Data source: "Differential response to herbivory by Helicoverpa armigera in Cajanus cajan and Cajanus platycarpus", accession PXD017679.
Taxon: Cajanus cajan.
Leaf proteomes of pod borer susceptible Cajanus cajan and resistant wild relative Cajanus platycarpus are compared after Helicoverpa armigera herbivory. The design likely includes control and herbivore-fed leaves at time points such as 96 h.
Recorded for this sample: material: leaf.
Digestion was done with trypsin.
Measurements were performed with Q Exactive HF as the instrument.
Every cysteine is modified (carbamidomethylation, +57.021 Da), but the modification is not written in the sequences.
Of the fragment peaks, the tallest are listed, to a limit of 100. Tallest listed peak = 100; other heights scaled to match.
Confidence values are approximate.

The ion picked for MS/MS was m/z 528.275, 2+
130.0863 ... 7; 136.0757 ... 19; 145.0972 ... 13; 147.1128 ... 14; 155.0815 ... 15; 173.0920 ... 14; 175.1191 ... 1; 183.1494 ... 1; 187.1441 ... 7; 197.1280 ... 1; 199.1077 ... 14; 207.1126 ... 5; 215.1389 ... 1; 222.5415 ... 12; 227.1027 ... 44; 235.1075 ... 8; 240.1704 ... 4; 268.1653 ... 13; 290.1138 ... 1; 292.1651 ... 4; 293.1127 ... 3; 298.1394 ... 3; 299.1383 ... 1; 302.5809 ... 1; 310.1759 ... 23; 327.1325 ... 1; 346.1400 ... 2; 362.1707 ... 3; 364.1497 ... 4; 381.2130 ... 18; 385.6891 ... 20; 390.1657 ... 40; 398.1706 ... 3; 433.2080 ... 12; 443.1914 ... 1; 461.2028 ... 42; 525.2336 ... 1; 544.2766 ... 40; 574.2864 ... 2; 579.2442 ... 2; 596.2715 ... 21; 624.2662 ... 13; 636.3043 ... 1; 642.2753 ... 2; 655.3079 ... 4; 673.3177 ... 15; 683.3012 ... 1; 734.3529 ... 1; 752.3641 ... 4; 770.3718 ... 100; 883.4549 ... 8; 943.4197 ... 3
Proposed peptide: ATIPEYAYK 99%
Modifications: none
Monoisotopic mass: 1054.5335 Da
Share of listed intensity explained: 87%
Bond coverage: 7 of 8
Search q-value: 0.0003
Annotation:
ion	m/z
y1 +K	147.1128
y2 +Y	310.1759
y3 +A	381.2130
y4 +Y	544.2766
y5 +E	673.3177
y6 +P	770.3718
y6++	385.6891
y7 +I	883.4549
b2 +AT	173.0920
y1-NH3	130.0863
y2-H2O	292.1651
y5-H2O	655.3079
y6-H2O	752.3641
b2-H2O	155.0815
b3-H2O	268.1653
a2	145.0972
TI-CO internal	187.1441
TI-H2O internal	197.1280
PE-CO internal	199.1077
YA-CO internal	207.1126
TI internal	215.1389
PE internal	227.1027
YA internal	235.1075
EY internal	293.1127
EYA-H2O internal	346.1400
EYA internal	364.1497
PEY internal	390.1657
YAY internal	398.1706
PEYA internal	461.2028
PEYAY internal	624.2662
imm(Y)	136.0757